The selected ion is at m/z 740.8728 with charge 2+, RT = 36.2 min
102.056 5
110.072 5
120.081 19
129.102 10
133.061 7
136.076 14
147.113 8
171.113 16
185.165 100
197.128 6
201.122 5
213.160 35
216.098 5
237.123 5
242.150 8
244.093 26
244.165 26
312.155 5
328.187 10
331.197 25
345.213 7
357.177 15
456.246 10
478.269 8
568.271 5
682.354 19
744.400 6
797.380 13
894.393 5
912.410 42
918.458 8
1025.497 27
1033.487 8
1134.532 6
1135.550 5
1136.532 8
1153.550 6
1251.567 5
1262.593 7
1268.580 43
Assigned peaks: 147.11 = y1, 244.17 = y2, 331.20 = y3, 478.27 = y4, 682.35 = y6, 797.38 = y7, 912.41 = y8, 1025.50 = y9, 1153.55 = y10, 1268.58 = y11, 213.16 = b2, 328.19 = b3, 456.25 = b4, 129.10 = y1-H2O, 894.39 = y8-H2O, 1135.55 = y10-H2O, 1136.53 = y10-NH3, 568.27 = y10-H2O^2, 185.17 = a2, 216.10 = internal-DQ-CO, 242.15 = internal-QI, 244.09 = internal-DQ, 357.18 = internal-IDQ, 120.08 = immonium F
Shortlist:
- VIDQIDN[Deamidated]GFFSPK (0.99)
Modified residues: deamidation on N7 | Chemical formula: C68H101N15O22 | Monoisotopic mass: 1479.7246 Da | Error: +4.4 ppm | Share of listed intensity explained: 81% | Cleavages seen: 10 of 12 | From protein: Glycogen phosphorylase, liver form (PYGL, P06737) | Residues: 742-754 | Protein's organism: Homo sapiens | Stretches of unproven order: V1-I2, G8-F9

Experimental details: Sample: Homo sapiens. Experimental condition: run type: fraction series; strain: Hep3B; material: cells; health: hepatocellular carcinoma; method: Q Exactive, data-dependent LC-MS/MS; fraction: fraction 8. Fragmentation method: HCD.